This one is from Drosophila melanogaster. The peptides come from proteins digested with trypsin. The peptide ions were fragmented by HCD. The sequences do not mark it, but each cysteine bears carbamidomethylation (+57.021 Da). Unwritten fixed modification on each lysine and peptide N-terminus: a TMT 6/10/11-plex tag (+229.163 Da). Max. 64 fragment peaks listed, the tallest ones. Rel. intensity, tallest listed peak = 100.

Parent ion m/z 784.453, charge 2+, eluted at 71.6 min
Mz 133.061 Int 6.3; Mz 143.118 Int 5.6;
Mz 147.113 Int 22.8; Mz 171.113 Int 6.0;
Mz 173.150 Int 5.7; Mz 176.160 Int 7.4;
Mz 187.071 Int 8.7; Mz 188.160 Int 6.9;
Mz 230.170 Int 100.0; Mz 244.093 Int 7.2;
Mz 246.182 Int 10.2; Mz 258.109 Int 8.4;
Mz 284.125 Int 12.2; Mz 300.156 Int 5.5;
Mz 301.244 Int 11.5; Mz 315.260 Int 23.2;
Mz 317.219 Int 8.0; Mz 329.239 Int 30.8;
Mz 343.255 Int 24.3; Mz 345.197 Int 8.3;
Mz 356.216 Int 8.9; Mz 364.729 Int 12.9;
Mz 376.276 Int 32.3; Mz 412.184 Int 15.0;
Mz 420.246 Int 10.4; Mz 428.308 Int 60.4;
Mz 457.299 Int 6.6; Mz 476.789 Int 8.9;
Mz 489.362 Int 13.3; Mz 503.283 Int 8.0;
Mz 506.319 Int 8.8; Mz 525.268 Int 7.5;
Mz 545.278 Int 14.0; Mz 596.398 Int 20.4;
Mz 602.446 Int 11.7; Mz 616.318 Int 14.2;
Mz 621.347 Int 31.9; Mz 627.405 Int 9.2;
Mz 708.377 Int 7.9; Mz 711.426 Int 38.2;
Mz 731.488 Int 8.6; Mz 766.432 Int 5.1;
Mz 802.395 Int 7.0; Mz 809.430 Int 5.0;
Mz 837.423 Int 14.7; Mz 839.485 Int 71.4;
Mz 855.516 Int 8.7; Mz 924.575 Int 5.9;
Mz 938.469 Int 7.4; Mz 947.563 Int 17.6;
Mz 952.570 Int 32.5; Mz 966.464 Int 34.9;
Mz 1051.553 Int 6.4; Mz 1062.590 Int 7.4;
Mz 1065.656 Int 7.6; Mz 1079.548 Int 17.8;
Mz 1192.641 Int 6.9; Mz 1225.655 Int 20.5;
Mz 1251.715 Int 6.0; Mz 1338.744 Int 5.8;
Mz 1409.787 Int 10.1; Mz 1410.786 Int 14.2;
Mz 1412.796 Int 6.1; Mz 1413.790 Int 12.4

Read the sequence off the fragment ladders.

The precursor, m/z 784.453 with charge state 2+, has neutral mass 1566.891 Da.

y ladder from the C-terminus, baseline water + proton = 19.018:
y1 376.276: +357.258 = K(+229.16)
y2 489.362: +113.086 = L/I
y3 602.446: +113.084 = L/I
y4 731.488: +129.042 = E
y6 947.563: +216.075 = possibly D + T, or E + S
y7 1062.590: +115.027 = D
y8 1225.655: +163.065 = Y
Interval from the last y ion to the full peptide (MH+): 342.24 = L/I with the terminal +229.16

b series | from N-terminus | start H+ (1.007):
b1 343.255: +342.248 = L/I with the terminal +229.16
b2 506.319: +163.064 = Y
b3 621.347: +115.028 = D
b4 708.377: +87.030 = S
b5 837.423: +129.046 = E
b6 966.464: +129.041 = E
b7 1079.548: +113.084 = L/I
b8 1192.641: +113.093 = L/I
Interval from the last b ion to the full peptide (MH+ less H2O): 357.25 = K(+229.16)

So the match is IYDSEELLK, and its mass works out to 1566.891 Da. Caveat: nothing in these steps tells L from I.

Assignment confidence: confident, 99%
Ions assigned: 230.17 tag ion; 315.26 a1+; 343.26 b1+; 356.22 internal ELL; 376.28 y1+; 489.36 y2+; 506.32 b2+; 602.45 y3+; 621.35 b3+; 708.38 b4+; 731.49 y4+; 809.43 a5+; 837.42 b5+; 938.47 a6+; 947.56 y6+; 966.46 b6+; 1051.55 a7+; 1062.59 y7+; 1079.55 b7+; 1192.64 b8+; 1225.66 y8+